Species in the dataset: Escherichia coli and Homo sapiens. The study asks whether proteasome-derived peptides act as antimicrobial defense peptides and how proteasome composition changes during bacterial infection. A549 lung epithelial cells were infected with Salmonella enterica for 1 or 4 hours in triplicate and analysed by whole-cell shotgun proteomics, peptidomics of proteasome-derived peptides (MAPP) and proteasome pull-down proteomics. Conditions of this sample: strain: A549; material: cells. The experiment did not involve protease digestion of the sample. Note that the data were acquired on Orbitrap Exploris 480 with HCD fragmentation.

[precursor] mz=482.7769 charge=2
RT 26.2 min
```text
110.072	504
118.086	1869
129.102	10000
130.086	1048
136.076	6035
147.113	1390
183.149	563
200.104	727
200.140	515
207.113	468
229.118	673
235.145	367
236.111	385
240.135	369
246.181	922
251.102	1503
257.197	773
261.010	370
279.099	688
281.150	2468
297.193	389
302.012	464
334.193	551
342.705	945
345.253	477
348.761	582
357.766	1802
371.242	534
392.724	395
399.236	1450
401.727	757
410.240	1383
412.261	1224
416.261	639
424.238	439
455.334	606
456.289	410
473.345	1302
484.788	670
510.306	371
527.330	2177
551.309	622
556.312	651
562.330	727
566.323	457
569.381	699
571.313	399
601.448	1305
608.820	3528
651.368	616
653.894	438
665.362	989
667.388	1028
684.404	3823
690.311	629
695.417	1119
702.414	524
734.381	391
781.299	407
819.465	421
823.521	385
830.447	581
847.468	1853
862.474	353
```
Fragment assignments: y1+ (118.09), imm(Y) (136.08), b2+ (257.20), y2+ (281.15), b6-NH3++ (334.19), b6++ (342.71), b7++ (424.24), b4+ (456.29), b5+ (569.38), b6+ (684.40), b7-NH3+ (830.45), b7+ (847.47)
Top hit: KKAQLDYV - 0.99
Mass error: +0.3 ppm
Share of listed intensity explained: 29%
Cleavages seen: 5 of 7
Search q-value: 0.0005
Protein's organism: Homo sapiens